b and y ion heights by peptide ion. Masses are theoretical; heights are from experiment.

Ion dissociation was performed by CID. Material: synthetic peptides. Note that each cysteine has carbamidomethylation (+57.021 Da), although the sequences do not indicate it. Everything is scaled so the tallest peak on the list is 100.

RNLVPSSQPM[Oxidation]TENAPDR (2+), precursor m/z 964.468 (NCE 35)
271.151 1 b2
384.235 12 b3
387.199 16 y3
458.236 12 y4
475.206 1 y8++
483.304 48 b4
490.270 2 b9++
523.732 2 y9++
563.787 1 b10++
572.279 75 y5
580.357 5 b5
587.761 4 y10++
667.389 6 b6
701.321 13 y6
723.320 8 y13++
735.854 1 b13++
754.421 17 b7
771.372 1 b14++
772.854 2 y14++
802.369 10 y7
829.396 2 y15++
882.479 67 b8
886.418 5 y16++
949.404 24 y8
979.532 3 b9
1046.457 19 y9
1126.567 7 b10
1174.516 6 y10
1227.615 5 b11
1261.548 3 y11
1348.580 2 y12
1356.658 47 b12
1445.633 33 y13
1470.701 10 b13
1541.738 21 b14
1657.785 4 y15
1753.817 100 b16
1771.828 22 y16

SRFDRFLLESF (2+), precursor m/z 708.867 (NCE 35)
244.140 6 b2
253.118 8 y2
331.672 9 b5++
382.161 2 y3
391.209 4 b3
405.206 4 b6++
456.253 2 y7++
461.748 14 b7++
495.245 2 y4
506.236 67 b4
518.290 25 b8++
582.812 100 b9++
587.301 2 y9++
608.329 8 y5
626.328 46 b10++
662.337 10 b5
665.351 11 y10++
755.397 1 y6
809.405 2 b6
911.499 58 y7
922.489 3 b7
1026.526 6 y8
1035.573 1 b8
1164.616 1 b9
1173.594 16 y9
1251.648 2 b10

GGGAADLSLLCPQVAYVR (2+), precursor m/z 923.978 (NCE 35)
274.187 1 y2
314.146 1 b5
429.173 3 b6
437.251 8 y3
508.288 14 y4
542.257 8 b7
553.295 1 y9++
607.356 5 y5
629.289 5 b8
653.353 1 y11++
709.895 1 y12++
735.415 1 y6
742.373 13 b9
767.408 1 y13++
802.927 2 y14++
832.468 73 y7
838.445 14 y15++
855.457 38 b10
866.956 3 y16++
895.467 1 y17++
992.498 100 y8
1015.488 32 b11
1105.582 48 y9
1112.541 1 b12
1218.666 15 y10
1240.599 2 b13
1305.698 23 y11
1339.667 11 b14
1410.705 9 b15
1418.782 5 y12
1533.809 2 y13
1573.768 3 b16
1604.846 1 y14
1672.836 3 b17

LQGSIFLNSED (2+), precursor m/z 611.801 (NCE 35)
242.150 2 b2
263.087 4 y2
299.171 2 b3
350.119 21 y3
386.203 8 b4
464.162 54 y4
499.287 65 b5
577.246 49 y5
646.356 39 b6
724.315 100 y6
759.440 60 b7
837.399 12 y7
873.483 39 b8
924.431 3 y8
960.515 10 b9
981.452 1 y9
1089.557 29 b10
1109.511 1 y10

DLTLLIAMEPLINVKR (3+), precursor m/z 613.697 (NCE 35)
175.119 1 y1
229.118 7 b2
258.666 1 y4++
303.214 1 y2
315.208 1 y5++
330.166 7 b3
402.282 1 y3
420.277 6 y7++
443.250 8 b4
484.798 9 y8++
516.325 3 y4
550.318 25 y9++
556.334 20 b5
585.837 46 y10++
629.409 2 y5
642.379 48 y11++
669.418 11 b6
698.921 78 y12++
740.455 12 b7
742.493 2 y6
755.463 38 y13++
805.987 100 y14++
832.986 1 b15++
839.546 3 y7
862.529 1 y15++
871.496 5 b8
968.589 1 y8
1000.538 3 b9
1097.591 1 b10
1099.629 1 y9
1170.666 1 y10
1323.759 1 b12
1437.802 1 b13

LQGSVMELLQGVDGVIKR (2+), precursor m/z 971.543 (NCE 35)
299.171 1 b3
303.214 3 y2
386.203 1 b4
416.298 14 y3
485.272 2 b5
486.285 4 y9++
515.366 2 y4
572.388 100 y5
599.369 6 y11++
616.312 3 b6
663.891 1 y12++
687.415 27 y6
729.411 7 y13++
745.355 5 b7
778.945 4 y14++
786.483 9 y7
822.461 9 y15++
843.505 75 y8
850.972 42 y16++
858.439 16 b8
884.487 2 b17++
915.001 9 y17++
1084.647 48 y10
1099.582 12 b10
1156.603 5 b11
1197.731 33 y11
1255.672 8 b12
1326.774 23 y12
1370.698 30 b13
1427.720 1 b14
1457.814 25 y13
1526.788 8 b15
1556.883 4 y14
1639.872 3 b16
1643.915 1 y15
1700.936 8 y16
1767.967 4 b17

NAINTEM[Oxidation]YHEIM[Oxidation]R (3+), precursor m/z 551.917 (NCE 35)
175.119 1 y1
186.087 9 b2
218.123 1 y3++
282.644 4 y4++
299.171 23 b3
322.154 1 y2
351.174 1 y5++
413.214 2 b4
432.705 1 y6++
435.238 1 y3
506.223 2 y7++
514.262 8 b5
545.735 1 b9++
564.281 1 y4
610.256 1 b10++
621.268 10 y9++
643.305 1 b6
666.798 1 b11++
678.290 100 y10++
701.340 1 y5
734.832 2 y11++
740.316 1 b12++
770.350 3 y12++
790.340 1 b7
864.403 1 y6
953.403 1 b8
1011.439 1 y7
1140.481 1 y8
1241.529 1 y9

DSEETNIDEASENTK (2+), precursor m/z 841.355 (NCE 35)
248.160 1 y2
332.109 1 b3
362.203 6 y3
447.196 1 y8++
461.151 6 b4
491.246 10 y4
562.199 8 b5
578.278 36 y5
611.283 1 y11++
649.315 26 y6
676.242 8 b6
740.326 8 y13++
778.358 17 y7
783.842 3 y14++
789.326 48 b7
893.385 100 y8
904.353 7 b8
1006.469 25 y9
1033.396 12 b9
1104.433 19 b10
1120.512 30 y10
1191.465 8 b11
1221.559 28 y11
1320.507 6 b12
1350.602 10 y12
1434.550 4 b13
1479.645 1 y13
1535.598 4 b14

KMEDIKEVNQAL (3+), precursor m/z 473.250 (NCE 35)
132.102 1 y1
195.096 1 b3++
203.139 2 y2
260.143 1 b2
309.152 1 b5++
331.198 1 y3
373.199 1 b6++
389.185 1 b3
401.227 1 y7++
437.721 1 b7++
445.241 7 y4
457.769 3 y8++
487.255 11 b8++
504.212 2 b4
515.282 1 y9++
544.276 3 b9++
544.309 3 y5
579.804 1 y10++
608.306 18 b10++
617.296 4 b5
643.824 100 b11++
673.352 1 y6
745.391 1 b6
801.446 1 y7
874.434 1 b7
973.502 1 b8
1087.545 1 b9
1158.600 1 y10

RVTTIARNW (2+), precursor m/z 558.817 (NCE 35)
205.097 9 y1
256.177 8 b2
286.182 2 b5++
319.140 11 y2
321.700 1 b6++
330.185 1 y5++
357.224 5 b3
380.709 1 y6++
399.751 100 b7++
431.233 3 y7++
475.241 5 y3
480.767 1 y8++
546.278 11 y4
571.356 32 b5
642.393 52 b6
659.362 27 y5
760.410 14 y6
798.494 6 b7
861.458 42 y7
912.537 2 b8
960.526 38 y8

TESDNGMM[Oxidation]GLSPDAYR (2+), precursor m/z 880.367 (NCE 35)
318.130 1 b3
338.182 5 y2
409.219 11 y3
433.157 2 b4
513.240 1 y9++
524.246 2 y4
547.199 2 b5
604.221 2 b6
607.271 1 y11++
621.299 73 y5
664.292 2 y12++
708.331 100 y6
721.806 3 y13++
735.261 3 b7
765.322 46 y14++
821.415 5 y7
878.437 1 y8
882.297 1 b8
939.318 1 b9
1025.472 18 y9
1052.402 21 b10
1139.434 14 b11
1156.513 4 y10
1213.534 9 y11
1236.487 1 b12
1327.577 6 y12
1351.514 3 b13
1422.551 3 b14
1442.604 2 y13
1529.636 2 y14
1585.615 3 b15